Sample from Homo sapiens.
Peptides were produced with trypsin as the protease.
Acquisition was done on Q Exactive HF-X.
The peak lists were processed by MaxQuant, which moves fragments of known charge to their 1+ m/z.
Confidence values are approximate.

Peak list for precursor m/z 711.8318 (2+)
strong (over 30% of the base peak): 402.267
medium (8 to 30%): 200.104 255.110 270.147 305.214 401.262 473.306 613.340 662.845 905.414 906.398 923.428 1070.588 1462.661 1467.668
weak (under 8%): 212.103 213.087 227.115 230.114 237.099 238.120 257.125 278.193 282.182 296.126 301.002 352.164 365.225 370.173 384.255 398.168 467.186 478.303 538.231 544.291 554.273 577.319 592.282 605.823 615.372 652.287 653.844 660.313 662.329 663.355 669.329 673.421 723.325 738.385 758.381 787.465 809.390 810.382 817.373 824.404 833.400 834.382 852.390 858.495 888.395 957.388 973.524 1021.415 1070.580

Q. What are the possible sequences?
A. GGGT[Phospho]PDANSLAPPGK[Label:2H(4)]
Reliability: near certain
Runners-up: none found

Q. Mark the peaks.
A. 213.087: internal-PD | 255.110: b4-H3PO4 | 282.182: internal-LAP | 305.214: y3 | 352.164: b5-H3PO4 | 384.255: y4-H2O | 398.168: internal-PDAN | 402.267: y4 | 467.186: b6-H3PO4 | 473.306: y5 | 538.231: b7-H3PO4 | 577.319: y12-H3PO4++ | 605.823: y13-H3PO4++ | 662.845: precursor-H3PO4++ | 663.355: precursor-H3PO4++ iso1 | 673.421: y7 | 787.465: y8 | 852.390: b10-H3PO4 | 858.495: y9 | 923.428: b11-H3PO4 | 973.524: y10 | 1021.415: b11 | 1070.580: y11